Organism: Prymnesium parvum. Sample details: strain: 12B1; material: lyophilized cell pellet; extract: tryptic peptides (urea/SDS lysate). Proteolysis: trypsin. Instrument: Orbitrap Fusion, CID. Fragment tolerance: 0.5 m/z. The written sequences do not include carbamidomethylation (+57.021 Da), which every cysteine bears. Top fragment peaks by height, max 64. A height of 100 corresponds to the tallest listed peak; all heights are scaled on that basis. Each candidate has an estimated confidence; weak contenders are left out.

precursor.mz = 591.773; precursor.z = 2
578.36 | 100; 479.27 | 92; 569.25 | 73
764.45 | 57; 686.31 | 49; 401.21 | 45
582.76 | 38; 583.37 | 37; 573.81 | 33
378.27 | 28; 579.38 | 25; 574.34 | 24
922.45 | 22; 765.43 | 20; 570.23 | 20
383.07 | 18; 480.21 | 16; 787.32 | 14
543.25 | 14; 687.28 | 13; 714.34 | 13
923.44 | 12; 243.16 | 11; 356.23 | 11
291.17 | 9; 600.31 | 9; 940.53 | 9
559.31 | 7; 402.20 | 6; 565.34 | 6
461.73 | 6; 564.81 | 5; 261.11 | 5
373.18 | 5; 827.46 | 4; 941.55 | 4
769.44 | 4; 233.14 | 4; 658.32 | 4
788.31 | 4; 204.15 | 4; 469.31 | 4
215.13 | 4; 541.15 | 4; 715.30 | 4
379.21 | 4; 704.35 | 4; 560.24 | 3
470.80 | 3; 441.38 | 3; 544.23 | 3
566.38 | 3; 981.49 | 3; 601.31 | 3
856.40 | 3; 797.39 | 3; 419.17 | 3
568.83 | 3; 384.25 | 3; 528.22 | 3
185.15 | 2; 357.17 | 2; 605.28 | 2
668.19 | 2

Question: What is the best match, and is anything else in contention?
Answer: EMGTWVTSSGK
Reliability: very high, 99%
Not ruled out: none close

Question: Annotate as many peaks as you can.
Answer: 578.36 is y6; 479.27 is y5; 764.45 is y7; 686.31 is b6-H2O; 401.21 is b4-H2O; 582.76 is prec-H2O^2+; 378.27 is y4; 579.38 is y6 isotope; 922.45 is y9; 765.43 is y7 isotope; 383.07 is y7^2+; 480.21 is y5 isotope; 787.32 is b7-H2O; 687.28 is b6-H2O isotope; 923.44 is y9 isotope; 243.16 is b2-H2O; 291.17 is y3; 461.73 is y9^2+; 261.11 is b2; 233.14 is a2; 788.31 is b7-H2O isotope; 204.15 is y2; 379.21 is y4 isotope; 704.35 is b6; 419.17 is b4; 605.28 is b5